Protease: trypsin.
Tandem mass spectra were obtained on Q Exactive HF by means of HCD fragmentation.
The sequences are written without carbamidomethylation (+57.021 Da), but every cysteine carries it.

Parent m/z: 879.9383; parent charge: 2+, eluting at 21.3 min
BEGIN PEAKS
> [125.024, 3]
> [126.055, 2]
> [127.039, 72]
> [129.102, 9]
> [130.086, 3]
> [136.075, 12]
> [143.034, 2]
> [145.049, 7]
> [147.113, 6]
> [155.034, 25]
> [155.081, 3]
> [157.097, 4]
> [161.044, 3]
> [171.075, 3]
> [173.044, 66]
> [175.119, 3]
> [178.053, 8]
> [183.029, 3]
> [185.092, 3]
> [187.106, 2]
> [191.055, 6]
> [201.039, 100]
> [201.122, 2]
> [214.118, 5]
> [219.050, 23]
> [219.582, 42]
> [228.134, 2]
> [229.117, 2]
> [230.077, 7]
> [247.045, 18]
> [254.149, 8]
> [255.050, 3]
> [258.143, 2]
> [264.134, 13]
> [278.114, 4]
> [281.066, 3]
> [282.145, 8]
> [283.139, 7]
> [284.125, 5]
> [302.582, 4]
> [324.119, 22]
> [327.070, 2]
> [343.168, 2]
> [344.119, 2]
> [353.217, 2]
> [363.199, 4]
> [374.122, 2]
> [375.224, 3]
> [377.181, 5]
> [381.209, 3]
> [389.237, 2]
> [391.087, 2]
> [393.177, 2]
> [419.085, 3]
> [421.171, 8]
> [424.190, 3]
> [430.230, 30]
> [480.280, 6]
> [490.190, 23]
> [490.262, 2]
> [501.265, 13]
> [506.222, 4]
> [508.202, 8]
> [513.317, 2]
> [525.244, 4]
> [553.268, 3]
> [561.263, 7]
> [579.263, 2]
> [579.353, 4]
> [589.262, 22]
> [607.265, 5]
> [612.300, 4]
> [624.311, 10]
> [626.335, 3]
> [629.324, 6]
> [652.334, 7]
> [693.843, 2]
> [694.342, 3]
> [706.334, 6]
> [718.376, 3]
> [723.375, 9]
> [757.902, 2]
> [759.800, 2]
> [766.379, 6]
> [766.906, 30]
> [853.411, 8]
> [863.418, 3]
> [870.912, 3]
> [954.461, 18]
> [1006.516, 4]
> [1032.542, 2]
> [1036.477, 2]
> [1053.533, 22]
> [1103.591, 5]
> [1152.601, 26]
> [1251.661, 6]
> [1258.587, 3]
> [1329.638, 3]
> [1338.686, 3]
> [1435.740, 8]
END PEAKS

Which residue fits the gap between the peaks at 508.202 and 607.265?
A difference of 99.063 is observed; it matches valine (V), residue mass 99.068.

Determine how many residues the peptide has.
17 residues.

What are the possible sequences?
[Gln->pyro-Glu]-QDPPSVVVTSHQAPGEK - almost certain

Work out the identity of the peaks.
147.11: y1; 430.23: y4; 501.27: y5; 629.32: y6; 766.38: y7; 853.41: y8; 954.46: y9; 1053.53: y10; 1152.60: y11; 1251.66: y12; 626.34: y12 2+; 1338.69: y13; 1435.74: y14; 718.38: y14 2+; 766.91: y15 2+; 324.12: b3; 421.17: b4; 508.20: b5; 607.27: b6; 706.33: b7; 1258.59: b12; 1329.64: b13; 129.10: y1-H2O; 130.09: y1-NH3; 258.14: y2-H2O; 612.30: y6-NH3; 757.90: y15-H2O 2+; 490.19: b5-H2O; 589.26: b6-H2O; 393.18: a4; 264.13: internal PPS-H2O; 282.15: internal PPS; 284.13: internal PGE; 381.21: internal PPSV; 424.19: internal SHQA; 480.28: internal PPSVV

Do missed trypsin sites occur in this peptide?
There are none.